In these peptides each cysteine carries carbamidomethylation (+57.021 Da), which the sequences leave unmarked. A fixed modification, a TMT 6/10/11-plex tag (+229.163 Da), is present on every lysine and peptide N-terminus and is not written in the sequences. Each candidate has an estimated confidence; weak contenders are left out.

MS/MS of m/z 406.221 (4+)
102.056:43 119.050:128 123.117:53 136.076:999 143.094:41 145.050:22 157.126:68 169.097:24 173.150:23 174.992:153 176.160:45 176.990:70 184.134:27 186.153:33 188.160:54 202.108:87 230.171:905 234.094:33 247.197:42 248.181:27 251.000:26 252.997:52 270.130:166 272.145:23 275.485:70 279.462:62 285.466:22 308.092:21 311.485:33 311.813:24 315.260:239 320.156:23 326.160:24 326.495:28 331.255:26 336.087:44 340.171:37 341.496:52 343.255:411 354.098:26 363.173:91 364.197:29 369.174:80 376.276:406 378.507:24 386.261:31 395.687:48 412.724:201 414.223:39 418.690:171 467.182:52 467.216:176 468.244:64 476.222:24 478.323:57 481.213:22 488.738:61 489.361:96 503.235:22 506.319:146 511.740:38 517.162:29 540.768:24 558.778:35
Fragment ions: no ion series assigned
Likeliest peptide: unassigned

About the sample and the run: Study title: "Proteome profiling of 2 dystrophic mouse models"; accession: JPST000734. The sample was obtained from Mus musculus. Experimental condition: strain: C57BL/6 background; material: tibialis anterior muscle; health: mixed: healthy and Duchenne muscular dystrophy models; time: 80 weeks of age; multiplexed genotypes: wild type, mdx, mdx52 (3 mice each); fraction: IEF fraction 56. The enzyme used for digestion was trypsin. Setup: Q Exactive, HCD.